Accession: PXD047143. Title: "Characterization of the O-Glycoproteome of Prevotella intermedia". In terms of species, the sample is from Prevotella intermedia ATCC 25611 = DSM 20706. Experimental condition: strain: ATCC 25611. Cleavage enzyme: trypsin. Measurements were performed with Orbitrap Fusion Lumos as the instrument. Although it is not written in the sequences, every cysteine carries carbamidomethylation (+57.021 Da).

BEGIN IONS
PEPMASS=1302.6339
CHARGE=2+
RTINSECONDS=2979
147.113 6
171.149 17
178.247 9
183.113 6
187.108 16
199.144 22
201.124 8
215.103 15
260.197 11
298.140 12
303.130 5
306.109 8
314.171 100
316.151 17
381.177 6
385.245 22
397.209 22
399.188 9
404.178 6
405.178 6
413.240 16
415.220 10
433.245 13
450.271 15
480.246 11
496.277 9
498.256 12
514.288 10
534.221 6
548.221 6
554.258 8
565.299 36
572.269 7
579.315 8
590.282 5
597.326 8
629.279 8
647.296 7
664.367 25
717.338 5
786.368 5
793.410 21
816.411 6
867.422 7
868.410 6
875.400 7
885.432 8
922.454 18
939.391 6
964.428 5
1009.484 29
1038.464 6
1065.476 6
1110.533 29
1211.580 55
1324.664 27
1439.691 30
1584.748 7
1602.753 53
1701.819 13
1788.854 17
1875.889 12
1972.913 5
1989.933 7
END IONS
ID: VVDVTTNSSVYDITTSEEVDW[+3.9949]LK
Reliability: 0.90
PTMs: oxidation to kynurenine on W21
Bond coverage: 21 of 22
Neutral mass: 2603.253 Da
Matched peaks: 147.113 (y1), 171.149 (a2), 183.113 (int(VT-H2O)), 187.108 (int(SV)), 199.144 (b2), 201.124 (int(VT)), 215.103 (int(VD)), 260.197 (y2), 298.140 (int(DVT-H2O)), 303.130 (int(TNS)), 306.109 (int(DW[+3.9949])), 314.171 (b3), 316.151 (int(DVT)), 385.245 (a4), 404.178 (int(TTNS)), 405.178 (int(VDW[+3.9949])), 413.240 (b4), 415.220 (int(VDVT)), 433.245 (y3-NH3), 450.271 (y3), 496.277 (b5-H2O), 514.288 (b5), 534.221 (int(EVDW[+3.9949])), 565.299 (y4), 597.326 (b6-H2O), 664.367 (y5), 793.410 (y6), 816.411 (b8), 885.432 (b9-H2O), 922.454 (y7), 1009.484 (y8), 1110.533 (y9), 1211.580 (y10), 1324.664 (y11), 1439.691 (y12), 1584.748 (y13-H2O), 1602.753 (y13), 1701.819 (y14), 1788.854 (y15), 1875.889 (y16), 1972.913 (y17-NH3), 1989.933 (y17)